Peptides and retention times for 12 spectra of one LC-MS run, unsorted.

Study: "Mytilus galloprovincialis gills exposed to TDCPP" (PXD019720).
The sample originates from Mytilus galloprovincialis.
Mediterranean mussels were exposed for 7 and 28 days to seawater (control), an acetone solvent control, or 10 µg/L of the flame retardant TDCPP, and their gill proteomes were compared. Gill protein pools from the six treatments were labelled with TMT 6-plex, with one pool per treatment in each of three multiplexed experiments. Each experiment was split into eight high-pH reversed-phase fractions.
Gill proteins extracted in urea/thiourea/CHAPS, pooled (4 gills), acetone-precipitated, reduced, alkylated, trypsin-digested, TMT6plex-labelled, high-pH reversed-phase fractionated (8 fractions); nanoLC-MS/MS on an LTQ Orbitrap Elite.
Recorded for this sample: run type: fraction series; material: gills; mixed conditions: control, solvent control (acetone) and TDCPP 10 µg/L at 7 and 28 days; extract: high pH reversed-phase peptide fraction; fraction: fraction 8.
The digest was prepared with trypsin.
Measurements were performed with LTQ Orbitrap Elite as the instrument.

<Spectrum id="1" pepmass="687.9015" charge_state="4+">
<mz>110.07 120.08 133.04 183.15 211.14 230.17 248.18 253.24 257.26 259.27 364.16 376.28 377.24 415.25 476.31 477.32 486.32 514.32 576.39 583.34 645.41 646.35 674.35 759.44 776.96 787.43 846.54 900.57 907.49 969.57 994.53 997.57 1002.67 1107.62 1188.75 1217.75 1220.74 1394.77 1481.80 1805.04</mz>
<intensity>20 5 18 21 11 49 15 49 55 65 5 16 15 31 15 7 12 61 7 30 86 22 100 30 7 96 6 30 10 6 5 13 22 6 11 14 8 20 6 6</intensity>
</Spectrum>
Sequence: (+229.16)-GQVC(+57.02)LPIISPEHWK(+229.16)PATK(+229.16) [0.99]
Fragment assignments:
imm H: 110.07
imm C(cam): 133.04
int(LP-CO): 183.15
int(LP): 211.14
tag ion: 230.17
int(PEH): 364.16
y1: 376.28
b2: 415.25
y2: 477.32
a3: 486.32
b3: 514.32
y4: 645.41
a4: 646.35
b4: 674.35
a5: 759.44
b5: 787.43
int(PEHWK(+229.16)): 907.49
a7: 969.57
b7: 997.57
y5: 1002.67
y6: 1188.75
Elution time: 140.4 minutes

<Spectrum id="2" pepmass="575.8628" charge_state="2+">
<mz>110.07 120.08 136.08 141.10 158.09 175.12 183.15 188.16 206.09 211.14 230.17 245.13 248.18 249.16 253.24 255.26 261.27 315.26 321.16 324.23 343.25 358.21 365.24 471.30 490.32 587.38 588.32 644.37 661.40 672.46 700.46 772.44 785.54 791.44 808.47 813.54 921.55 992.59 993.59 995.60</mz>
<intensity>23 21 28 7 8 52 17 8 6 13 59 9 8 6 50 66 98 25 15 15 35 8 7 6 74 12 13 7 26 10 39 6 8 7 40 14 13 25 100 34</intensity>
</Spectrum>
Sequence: (+229.16)-IFPILYR [0.99]
Fragment assignments:
imm F: 120.08
imm Y: 136.08
y1-NH3: 158.09
y1: 175.12
tag ion: 230.17
a1: 315.26
y2-NH3: 321.16
int(PIL): 324.23
b1: 343.25
int(FPI): 358.21
int(FPIL): 471.30
b2: 490.32
b3: 587.38
y5-NH3: 644.37
y5: 661.40
a4: 672.46
b4: 700.46
a5: 785.54
y6-NH3: 791.44
y6: 808.47
b5: 813.54
Elution time: 165.2 minutes

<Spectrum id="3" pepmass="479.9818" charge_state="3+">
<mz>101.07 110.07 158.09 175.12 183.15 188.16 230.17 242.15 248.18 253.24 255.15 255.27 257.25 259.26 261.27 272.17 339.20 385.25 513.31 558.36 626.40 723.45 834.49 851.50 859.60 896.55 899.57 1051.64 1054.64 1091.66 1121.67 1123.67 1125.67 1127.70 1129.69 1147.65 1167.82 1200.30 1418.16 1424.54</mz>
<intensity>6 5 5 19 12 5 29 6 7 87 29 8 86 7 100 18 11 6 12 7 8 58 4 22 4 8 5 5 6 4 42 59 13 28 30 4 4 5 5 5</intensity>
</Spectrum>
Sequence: (+229.16)-K(+229.16)QPIQLPR [0.99]
Fragment assignments:
imm Q: 101.07
y1-NH3: 158.09
y1: 175.12
tag ion: 230.17
y2-NH3: 255.15
y2: 272.17
int(QPI): 339.20
y3: 385.25
y4: 513.31
y5: 626.40
y6: 723.45
y7-NH3: 834.49
y7: 851.50
Elution time: 77.8 minutes

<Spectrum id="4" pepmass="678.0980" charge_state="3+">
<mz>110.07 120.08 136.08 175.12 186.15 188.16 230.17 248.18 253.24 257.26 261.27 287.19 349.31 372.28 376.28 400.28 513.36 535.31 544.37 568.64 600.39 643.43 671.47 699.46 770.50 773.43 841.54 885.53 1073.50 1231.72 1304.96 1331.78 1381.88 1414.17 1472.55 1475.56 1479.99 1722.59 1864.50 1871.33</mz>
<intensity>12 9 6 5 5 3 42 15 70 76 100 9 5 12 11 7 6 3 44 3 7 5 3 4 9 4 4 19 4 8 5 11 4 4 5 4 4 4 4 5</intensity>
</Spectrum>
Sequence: (+229.16)-GIISVADK(+229.16)FVPAK(+229.16) [0.99]
Fragment assignments:
imm F: 120.08
tag ion: 230.17
b1: 287.19
a2: 372.28
y1: 376.28
b2: 400.28
b3: 513.36
y3: 544.37
b4: 600.39
y4: 643.43
a5: 671.47
b5: 699.46
b6: 770.50
b7: 885.53
Elution time: 156.1 minutes

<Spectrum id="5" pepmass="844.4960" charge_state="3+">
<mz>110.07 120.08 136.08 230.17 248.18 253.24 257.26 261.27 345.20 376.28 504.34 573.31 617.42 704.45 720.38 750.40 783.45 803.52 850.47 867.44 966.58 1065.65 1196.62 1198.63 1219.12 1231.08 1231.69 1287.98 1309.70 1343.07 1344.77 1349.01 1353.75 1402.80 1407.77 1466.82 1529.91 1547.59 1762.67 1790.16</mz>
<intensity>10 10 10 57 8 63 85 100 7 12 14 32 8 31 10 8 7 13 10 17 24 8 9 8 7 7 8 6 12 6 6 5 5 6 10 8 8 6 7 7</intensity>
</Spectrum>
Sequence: (+229.16)-DLDFFK(+229.16)ELVYVSLQK(+229.16) [0.99]
Fragment assignments:
imm F: 120.08
imm Y: 136.08
tag ion: 230.17
b1: 345.20
y1: 376.28
y2: 504.34
b3: 573.31
y3: 617.42
y4: 704.45
b4: 720.38
b9(2+): 783.45
y5: 803.52
b5: 867.44
y6: 966.58
y7: 1065.65
b7: 1353.75
b8: 1466.82
Elution time: 243.4 minutes

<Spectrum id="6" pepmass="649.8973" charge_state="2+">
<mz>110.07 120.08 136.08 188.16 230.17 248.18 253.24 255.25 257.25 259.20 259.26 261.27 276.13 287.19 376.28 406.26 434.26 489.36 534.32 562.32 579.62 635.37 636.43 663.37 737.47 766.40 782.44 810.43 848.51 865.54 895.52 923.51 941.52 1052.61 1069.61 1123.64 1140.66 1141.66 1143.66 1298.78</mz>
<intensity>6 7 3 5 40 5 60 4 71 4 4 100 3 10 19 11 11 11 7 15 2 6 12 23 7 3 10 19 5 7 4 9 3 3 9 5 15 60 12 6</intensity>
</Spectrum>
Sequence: (+229.16)-GFQTFIK(+229.16) [0.99]
Fragment assignments:
imm F: 120.08
tag ion: 230.17
a1: 259.20
b1: 287.19
y1: 376.28
a2: 406.26
b2: 434.26
y2: 489.36
a3: 534.32
b3: 562.32
a4: 635.37
y3: 636.43
b4: 663.37
y4: 737.47
a5: 782.44
b5: 810.43
y5-NH3: 848.51
y5: 865.54
a6: 895.52
b6: 923.51
parent: 1298.78
Elution time: 129.8 minutes

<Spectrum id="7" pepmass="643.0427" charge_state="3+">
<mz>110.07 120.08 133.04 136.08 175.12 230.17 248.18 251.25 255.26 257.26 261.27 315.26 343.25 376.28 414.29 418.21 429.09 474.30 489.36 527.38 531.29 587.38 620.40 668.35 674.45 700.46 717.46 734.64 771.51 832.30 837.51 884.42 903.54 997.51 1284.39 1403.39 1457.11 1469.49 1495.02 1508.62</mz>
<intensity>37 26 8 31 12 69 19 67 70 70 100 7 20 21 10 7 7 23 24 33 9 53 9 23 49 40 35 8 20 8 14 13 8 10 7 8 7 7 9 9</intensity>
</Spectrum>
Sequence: (+229.16)-IALFYANSTPMLK(+229.16) [0.99]
Fragment assignments:
imm F: 120.08
imm Y: 136.08
tag ion: 230.17
a1: 315.26
b1: 343.25
y1: 376.28
b2: 414.29
y2: 489.36
b3: 527.38
y3: 620.40
b4: 674.45
y4: 717.46
b5: 837.51
Elution time: 182.9 minutes

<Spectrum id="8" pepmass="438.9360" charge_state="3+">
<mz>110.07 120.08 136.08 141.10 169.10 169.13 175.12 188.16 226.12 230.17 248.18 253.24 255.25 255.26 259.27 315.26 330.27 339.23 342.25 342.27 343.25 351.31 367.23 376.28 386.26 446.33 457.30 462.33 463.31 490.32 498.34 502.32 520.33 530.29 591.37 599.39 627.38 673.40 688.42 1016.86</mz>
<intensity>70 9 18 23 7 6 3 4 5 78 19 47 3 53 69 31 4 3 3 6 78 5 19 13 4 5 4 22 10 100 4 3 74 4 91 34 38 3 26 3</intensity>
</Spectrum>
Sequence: (+229.16)-IFHPAGSK(+229.16) [0.99]
Fragment assignments:
imm H: 110.07
imm F: 120.08
int(PA-CO): 141.10
int(PA): 169.10
int(PAG): 226.12
tag ion: 230.17
a1: 315.26
b1: 343.25
y1: 376.28
a2: 462.33
y2: 463.31
b2: 490.32
y3-H2O: 502.32
y3: 520.33
y4: 591.37
a3: 599.39
b3: 627.38
y5: 688.42
Elution time: 68.3 minutes

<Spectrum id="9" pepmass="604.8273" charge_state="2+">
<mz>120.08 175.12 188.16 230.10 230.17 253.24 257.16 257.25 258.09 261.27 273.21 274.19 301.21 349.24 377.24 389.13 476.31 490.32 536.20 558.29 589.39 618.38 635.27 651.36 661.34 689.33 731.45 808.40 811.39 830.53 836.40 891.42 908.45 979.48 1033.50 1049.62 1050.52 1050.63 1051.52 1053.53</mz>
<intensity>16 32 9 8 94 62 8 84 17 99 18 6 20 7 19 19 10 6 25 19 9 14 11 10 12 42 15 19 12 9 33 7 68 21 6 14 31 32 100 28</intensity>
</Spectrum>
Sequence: (+229.16)-APC(+57.02)MFVVR [0.99]
Fragment assignments:
imm F: 120.08
y1: 175.12
tag ion: 230.17
y2-NH3: 257.16
a1: 273.21
y2: 274.19
b1: 301.21
int(PC(+57.02)M): 389.13
int(PC(+57.02)MF): 536.20
b3: 558.29
int(PC(+57.02)MFV): 635.27
y5: 651.36
a4: 661.34
b4: 689.33
a5: 808.40
y6: 811.39
b5: 836.40
y7-NH3: 891.42
y7: 908.45
Elution time: 115.2 minutes

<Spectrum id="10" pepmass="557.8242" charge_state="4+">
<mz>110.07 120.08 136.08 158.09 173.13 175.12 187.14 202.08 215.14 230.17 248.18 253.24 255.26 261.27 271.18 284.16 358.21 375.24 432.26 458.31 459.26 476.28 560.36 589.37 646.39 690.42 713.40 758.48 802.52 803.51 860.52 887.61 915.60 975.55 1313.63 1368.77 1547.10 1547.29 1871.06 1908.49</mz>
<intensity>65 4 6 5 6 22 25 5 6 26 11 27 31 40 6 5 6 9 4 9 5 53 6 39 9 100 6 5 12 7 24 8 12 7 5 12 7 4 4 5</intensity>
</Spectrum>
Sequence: (+229.16)-K(+229.16)SQLHSNDGITITSIR [0.99]
Fragment assignments:
imm H: 110.07
y1-NH3: 158.09
y1: 175.12
int(IT-CO): 187.14
int(SN): 202.08
int(IT): 215.14
tag ion: 230.17
y2-NH3: 271.18
y3-NH3: 358.21
y3: 375.24
b4(2+): 458.31
y4-NH3: 459.26
y4: 476.28
y5: 589.37
y6: 690.42
b9(2+): 713.40
b3: 802.52
y7: 803.51
y8: 860.52
a4: 887.61
b4: 915.60
y9: 975.55
b8: 1368.77
Elution time: 82.1 minutes

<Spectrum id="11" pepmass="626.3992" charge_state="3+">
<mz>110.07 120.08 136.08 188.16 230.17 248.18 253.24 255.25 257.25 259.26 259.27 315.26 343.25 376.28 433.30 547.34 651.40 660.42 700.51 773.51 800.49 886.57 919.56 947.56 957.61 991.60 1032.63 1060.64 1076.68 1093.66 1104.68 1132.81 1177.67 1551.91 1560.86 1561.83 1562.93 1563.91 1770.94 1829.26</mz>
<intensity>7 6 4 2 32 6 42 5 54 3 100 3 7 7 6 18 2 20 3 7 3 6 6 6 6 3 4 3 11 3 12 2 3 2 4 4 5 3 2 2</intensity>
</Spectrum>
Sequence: (+229.16)-IK(+229.16)GEAFILNGK(+229.16) [0.99]
Fragment assignments:
imm F: 120.08
tag ion: 230.17
a1: 315.26
b1: 343.25
y1: 376.28
y2: 433.30
y3: 547.34
y4: 660.42
b2: 700.51
y5: 773.51
b4: 886.57
b5: 957.61
y7: 991.60
b6: 1104.68
y9: 1177.67
Elution time: 125.4 minutes

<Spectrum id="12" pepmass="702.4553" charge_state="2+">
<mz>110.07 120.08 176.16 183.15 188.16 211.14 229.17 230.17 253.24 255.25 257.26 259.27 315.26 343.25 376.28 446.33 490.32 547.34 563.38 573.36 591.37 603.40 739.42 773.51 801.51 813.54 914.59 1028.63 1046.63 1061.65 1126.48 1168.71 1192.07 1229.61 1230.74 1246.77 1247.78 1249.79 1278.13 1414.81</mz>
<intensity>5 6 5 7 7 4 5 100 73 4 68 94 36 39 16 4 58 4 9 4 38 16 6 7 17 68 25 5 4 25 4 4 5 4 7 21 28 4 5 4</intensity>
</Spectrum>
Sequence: (+229.16)-IFTPLLNK(+229.16) [0.99]
Fragment assignments:
imm F: 120.08
int(PL-CO): 183.15
int(PL): 211.14
tag ion: 230.17
a1: 315.26
b1: 343.25
y1: 376.28
b2: 490.32
a3: 563.38
b3-H2O: 573.36
b3: 591.37
y3: 603.40
a5: 773.51
b5: 801.51
y5: 813.54
b6: 914.59
b7: 1028.63
y7: 1061.65
Elution time: 163.2 minutes